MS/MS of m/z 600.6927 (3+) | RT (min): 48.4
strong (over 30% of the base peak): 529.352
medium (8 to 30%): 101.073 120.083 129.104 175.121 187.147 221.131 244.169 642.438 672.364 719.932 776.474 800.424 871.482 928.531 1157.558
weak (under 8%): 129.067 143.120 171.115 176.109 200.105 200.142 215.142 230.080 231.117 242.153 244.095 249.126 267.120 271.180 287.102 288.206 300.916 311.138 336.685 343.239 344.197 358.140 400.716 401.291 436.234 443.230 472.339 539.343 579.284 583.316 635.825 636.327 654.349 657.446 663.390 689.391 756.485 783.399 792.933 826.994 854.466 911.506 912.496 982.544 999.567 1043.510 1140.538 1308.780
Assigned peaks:
244.169,y2
663.390,y12++
719.932,y13++
776.474,y14++
826.994,y15++
249.126,b2
129.104,y1-H2O
231.117,b2-H2O
221.131,a2
101.073,Q immonium
120.083,F immonium
Top candidate: FTIITRPQITSIGQPK
Assignment confidence: 0.90
Modified residues: none; Calculated mass: 1799.0305 Da; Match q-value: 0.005; From protein: Catabolite control protein A (ccpA, A0A9Q3SUY3); Organism: Leuconostoc gasicomitatum; Observed mass: 1799.056 Da; Residues the ladder does not order: T5-Q14, P15-K16
Probably co-isolated: KTLEEAQAGDNIGALLR (3+, m/z 600.34): y1 175.121, y2 288.206, b3 343.239, y3 401.291, y5 529.352, y6 642.438, b6 672.364, y7 756.485, b7 800.424, y9 928.531, y10 999.567, b10 1043.510, b11 1157.558

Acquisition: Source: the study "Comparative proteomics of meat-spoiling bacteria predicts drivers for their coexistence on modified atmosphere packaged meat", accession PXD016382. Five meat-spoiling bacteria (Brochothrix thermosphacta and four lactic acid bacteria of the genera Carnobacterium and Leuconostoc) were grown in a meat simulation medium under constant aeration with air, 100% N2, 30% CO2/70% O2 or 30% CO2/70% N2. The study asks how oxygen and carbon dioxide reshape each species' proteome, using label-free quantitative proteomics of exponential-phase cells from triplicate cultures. Recorded for this sample: material: bacterial cells; medium: meat simulation medium; time: exponential growth phase. The protease here was trypsin. Instrument: Q Exactive HF-X (fragmentation by HCD).